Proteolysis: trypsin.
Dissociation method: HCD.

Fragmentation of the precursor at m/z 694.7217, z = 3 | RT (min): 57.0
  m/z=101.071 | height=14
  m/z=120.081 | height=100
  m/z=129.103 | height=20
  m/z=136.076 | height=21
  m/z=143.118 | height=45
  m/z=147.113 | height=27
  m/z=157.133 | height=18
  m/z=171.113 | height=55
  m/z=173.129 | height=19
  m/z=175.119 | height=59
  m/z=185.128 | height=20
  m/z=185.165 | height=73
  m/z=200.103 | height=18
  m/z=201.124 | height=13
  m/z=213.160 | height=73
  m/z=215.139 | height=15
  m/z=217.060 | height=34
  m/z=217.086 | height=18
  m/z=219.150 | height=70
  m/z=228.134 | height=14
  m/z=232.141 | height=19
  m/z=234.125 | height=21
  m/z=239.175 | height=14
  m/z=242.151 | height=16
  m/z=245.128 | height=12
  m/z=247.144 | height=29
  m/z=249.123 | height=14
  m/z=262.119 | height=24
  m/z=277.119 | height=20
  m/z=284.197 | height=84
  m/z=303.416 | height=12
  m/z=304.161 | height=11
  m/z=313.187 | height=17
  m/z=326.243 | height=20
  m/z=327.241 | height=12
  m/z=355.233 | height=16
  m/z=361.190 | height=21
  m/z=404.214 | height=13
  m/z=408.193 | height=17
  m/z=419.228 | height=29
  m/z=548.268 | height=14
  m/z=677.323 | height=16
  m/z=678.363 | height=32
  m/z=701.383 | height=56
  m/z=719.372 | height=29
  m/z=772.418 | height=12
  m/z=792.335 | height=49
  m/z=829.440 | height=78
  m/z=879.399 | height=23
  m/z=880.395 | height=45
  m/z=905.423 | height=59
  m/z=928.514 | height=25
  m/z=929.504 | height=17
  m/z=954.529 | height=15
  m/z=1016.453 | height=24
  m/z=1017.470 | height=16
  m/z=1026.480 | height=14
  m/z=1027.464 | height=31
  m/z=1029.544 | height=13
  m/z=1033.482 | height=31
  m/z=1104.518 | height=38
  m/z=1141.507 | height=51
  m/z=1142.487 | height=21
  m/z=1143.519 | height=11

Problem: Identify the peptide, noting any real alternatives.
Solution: VLLVDKDGNVTVGAPTVEGAK
Assignment confidence: 99%

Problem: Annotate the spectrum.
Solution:
129.10  y1-H2O
147.11  y1
185.17  a2
201.12  y2-NH3
213.16  b2
228.13  VGA internal
326.24  b3
404.21  y4
701.38  y7
772.42  y8
829.44  y9
928.51  y10
954.53  b9
Probably mixed in: GLLAQLDEEGNTK (2+), giving b2 171.11, b3 284.20, b4 355.23, y4 419.23, y5 548.27, y7 792.34, y8 905.42, y9 1033.48, y10 1104.52